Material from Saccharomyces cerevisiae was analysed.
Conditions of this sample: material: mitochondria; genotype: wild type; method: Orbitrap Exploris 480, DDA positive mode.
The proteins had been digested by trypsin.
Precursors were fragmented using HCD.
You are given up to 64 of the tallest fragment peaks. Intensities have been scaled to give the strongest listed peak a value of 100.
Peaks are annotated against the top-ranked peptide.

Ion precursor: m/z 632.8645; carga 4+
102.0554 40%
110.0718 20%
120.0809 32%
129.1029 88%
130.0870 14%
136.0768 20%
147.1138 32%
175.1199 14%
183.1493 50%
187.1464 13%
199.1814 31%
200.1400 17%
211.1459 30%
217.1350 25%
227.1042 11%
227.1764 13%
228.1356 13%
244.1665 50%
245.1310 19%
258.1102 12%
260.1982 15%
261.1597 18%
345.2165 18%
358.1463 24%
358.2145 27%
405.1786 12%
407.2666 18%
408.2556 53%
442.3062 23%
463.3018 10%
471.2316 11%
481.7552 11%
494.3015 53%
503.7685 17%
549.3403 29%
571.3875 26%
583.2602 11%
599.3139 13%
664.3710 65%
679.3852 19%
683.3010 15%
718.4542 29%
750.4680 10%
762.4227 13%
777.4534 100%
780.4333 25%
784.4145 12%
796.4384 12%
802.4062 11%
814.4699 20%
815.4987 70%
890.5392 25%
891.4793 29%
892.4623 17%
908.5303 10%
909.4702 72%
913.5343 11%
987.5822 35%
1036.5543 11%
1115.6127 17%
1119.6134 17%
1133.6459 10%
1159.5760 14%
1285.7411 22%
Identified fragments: 147.1138 y1 | 244.1665 y2 | 345.2165 y3 | 571.3875 y5 | 718.4542 y6 | 815.4987 y7 | 408.2556 y7++ | 1285.7411 y11 | 442.3062 b4 | 814.4699 b8 | 913.5343 b9 | 1115.6127 b11 | 762.4227 b21+++ | 129.1029 y1-H2O | 130.0870 y1-NH3 | 211.1459 b2-NH3 | 358.1463 int(PME) | 358.2145 int(LPF) | 471.2316 int(PMEL) | 102.0554 imm. E | 120.0809 imm. F
Possible peptides:
  KVITPSSTVAMKPMELPFIITPK (confidence 99%)
PTMs: none
Elemental formula: C117H198N26O31S2
From protein: Carnitine O-acetyltransferase, mitochondrial (CAT2, P32796)